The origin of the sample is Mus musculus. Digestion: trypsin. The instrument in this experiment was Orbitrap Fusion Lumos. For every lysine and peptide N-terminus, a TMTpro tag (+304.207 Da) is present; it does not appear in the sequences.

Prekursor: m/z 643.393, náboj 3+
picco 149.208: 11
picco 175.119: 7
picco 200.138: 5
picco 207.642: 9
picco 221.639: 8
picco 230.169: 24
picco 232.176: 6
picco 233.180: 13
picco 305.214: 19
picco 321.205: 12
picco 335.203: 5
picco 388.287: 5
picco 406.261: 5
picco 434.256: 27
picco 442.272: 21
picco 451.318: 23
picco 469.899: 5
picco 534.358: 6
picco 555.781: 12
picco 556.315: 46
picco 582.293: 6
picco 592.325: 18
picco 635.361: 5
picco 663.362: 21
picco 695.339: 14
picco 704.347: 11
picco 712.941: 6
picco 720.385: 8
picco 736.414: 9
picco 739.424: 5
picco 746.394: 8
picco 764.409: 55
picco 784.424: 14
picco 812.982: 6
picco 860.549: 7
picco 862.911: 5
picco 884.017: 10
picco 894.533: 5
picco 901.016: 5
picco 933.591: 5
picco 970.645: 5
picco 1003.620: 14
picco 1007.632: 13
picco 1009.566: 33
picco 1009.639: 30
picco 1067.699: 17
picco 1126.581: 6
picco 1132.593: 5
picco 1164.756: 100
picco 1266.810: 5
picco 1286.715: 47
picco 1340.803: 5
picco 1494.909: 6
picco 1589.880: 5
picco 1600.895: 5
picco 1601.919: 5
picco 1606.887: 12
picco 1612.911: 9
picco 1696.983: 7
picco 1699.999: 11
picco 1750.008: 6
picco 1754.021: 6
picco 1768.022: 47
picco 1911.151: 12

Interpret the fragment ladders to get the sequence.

The precursor has m/z 643.393 and charge 3+, which gives a neutral mass of 1927.157 Da.

y ions in order from the C-terminus, measured from water plus a proton (19.018):
y1 451.318: +432.300 = K(+304.21)
y3 970.645: +519.327 = a gap consistent with K(+304.21) + S
y4 1067.699: +97.054 = P
y5 1164.756: +97.057 = P
y 1494.909: +330.153 = an unresolved gap
From the final y ion to the full peptide (MH+): 433.26 = E with the terminal +304.21

b series (read from the N-terminus; start 1.007, a proton):
b1 434.256: +433.249 = E with the terminal +304.21
b3 592.325: +158.069 = a gap consistent with A + S, or G + T
b4 663.362: +71.037 = A
b5 764.409: +101.047 = T

Partial sequence: E(158.069 Da)ATPP(519.327 Da)K.

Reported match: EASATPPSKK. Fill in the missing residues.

158.069 Da is AS, whose residues add up to 158.069.
519.327 Da is SK(tmtpro), whose residues add up to 519.334.
Peptide mass: 1927.156 Da (calculated).

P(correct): 0.99
Peak annotations:
451.318: y1
970.645: y3
1067.699: y4
534.358: y4^2
1164.756: y5
1494.909: y9
434.256: b1
592.325: b3
663.362: b4
764.409: b5
739.424: b9^2
746.394: b5-18
406.261: a1
736.414: a5
305.214: tag ion